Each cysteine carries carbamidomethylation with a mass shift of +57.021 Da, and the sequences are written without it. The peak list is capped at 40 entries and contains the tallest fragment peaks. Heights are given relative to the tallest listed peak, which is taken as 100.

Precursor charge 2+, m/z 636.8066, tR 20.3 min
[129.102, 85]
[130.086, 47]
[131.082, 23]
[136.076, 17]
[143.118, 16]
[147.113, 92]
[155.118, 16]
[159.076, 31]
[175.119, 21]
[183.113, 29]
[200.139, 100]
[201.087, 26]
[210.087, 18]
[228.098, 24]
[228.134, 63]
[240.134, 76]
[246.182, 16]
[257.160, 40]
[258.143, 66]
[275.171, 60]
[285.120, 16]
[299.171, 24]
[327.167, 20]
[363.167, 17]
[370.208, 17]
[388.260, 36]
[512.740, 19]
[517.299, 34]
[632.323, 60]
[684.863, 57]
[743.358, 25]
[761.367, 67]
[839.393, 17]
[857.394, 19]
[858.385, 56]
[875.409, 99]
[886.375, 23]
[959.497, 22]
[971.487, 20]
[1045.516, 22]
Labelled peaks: 147.113 is y1 +K | 275.171 is y2 +Q | 517.299 is y4 +EI | 632.323 is y5 +D | 761.367 is y6 +E | 875.409 is y7 +N | 1045.516 is y9 +GL | 159.076 is b2 +AS | 228.098 is b3 +S[Dehydrated] | 285.120 is b4 +G | 129.102 is y1-H2O | 130.086 is y1-NH3 | 257.160 is y2-H2O | 258.143 is y2-NH3 | 743.358 is y6-H2O | 857.394 is y7-H2O | 858.385 is y7-NH3 | 210.087 is b3-H2O | 131.082 is a2 | 200.139 is int. LN-CO | 228.134 is int. LN | 240.134 is int. S[Dehydrated]GL | 327.167 is int. SS[Dehydrated]GL
Sequence: ASS[Dehydrated]GLNEDEIQK
Probability correct: 75%
Could also be: AS[Dehydrated]SGLNEDEIQK (15%)
The doubt is over which residue is modified.
Protein: Chaperone protein DnaK (dnaK, P0A6Z0) | Neutral mass: 1271.599 Da

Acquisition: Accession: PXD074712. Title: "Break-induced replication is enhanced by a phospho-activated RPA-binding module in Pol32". The study's record names Escherichia coli and Saccharomyces cerevisiae. Sample conditions: material: recombinant Trx-Pol32 RBM (aa 248-264) fusion protein expressed in E. coli; treatment: in vitro kinase reaction with TAP-tagged Cdc7. Peptides were produced with trypsin as the protease. Note that the data were acquired on Orbitrap Exploris 480 with HCD fragmentation.